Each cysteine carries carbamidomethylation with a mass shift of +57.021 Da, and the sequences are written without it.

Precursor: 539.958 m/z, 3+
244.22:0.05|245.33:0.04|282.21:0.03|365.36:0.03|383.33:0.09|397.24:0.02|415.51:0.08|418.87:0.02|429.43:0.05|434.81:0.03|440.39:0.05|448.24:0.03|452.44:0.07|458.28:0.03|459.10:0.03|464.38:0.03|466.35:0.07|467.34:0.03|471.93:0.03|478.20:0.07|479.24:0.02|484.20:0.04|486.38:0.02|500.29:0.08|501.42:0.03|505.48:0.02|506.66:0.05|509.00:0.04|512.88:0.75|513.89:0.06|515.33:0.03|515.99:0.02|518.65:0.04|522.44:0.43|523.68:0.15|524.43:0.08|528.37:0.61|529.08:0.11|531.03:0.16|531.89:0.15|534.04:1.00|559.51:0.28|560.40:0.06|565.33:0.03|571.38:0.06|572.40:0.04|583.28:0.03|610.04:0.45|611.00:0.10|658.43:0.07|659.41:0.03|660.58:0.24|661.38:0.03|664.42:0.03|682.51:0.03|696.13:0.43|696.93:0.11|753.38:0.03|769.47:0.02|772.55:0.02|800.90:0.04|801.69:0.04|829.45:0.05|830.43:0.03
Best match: QVATTAGAM[Oxidation]LSAAGKPK - almost certain
Monoisotopic mass: 1616.8556 Da
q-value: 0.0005
Explained peaks: 244.22 y2; 383.33 b4-NH3; 415.51 b9-H2O^2; 429.43 y4; 500.29 y5; 534.04 p-H2O^3; 559.51 y12^2; 571.38 y6; 610.04 y13^2; 658.43 y7; 659.41 y7+i; 660.58 y14^2; 696.13 y15^2

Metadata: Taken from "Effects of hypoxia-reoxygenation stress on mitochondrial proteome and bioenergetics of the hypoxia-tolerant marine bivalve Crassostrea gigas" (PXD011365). The specimen is from Magallana gigas. Experimental condition: material: gill mitochondria; extract: phosphoprotein-enriched mitochondrial proteins. The digesting enzyme was trypsin. Expect fragment mass errors of up to 0.5 m/z.